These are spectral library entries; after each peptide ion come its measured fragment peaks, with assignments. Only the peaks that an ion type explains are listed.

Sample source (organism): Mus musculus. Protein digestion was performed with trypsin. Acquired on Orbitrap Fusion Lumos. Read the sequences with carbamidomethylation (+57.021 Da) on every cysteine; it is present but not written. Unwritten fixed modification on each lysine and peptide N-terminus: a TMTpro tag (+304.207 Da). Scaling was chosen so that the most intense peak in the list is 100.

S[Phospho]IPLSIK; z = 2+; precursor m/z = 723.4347
211.144  2 "int(IP)"
298.176  4 "int(PLS)"
305.214  20 "tag ion"
451.320  45 "y1"
487.320  57 "b2-98"
564.404  13 "y2"
651.435  29 "y3"
674.446  100 "parent-98^2+"
697.456  11 "b4-98"
764.519  5 "y4"
784.488  10 "b5-98"
843.561  6 "y5-18"
861.572  72 "y5"
897.571  8 "b6-98"
974.655  7 "y6"
Probability: 0.99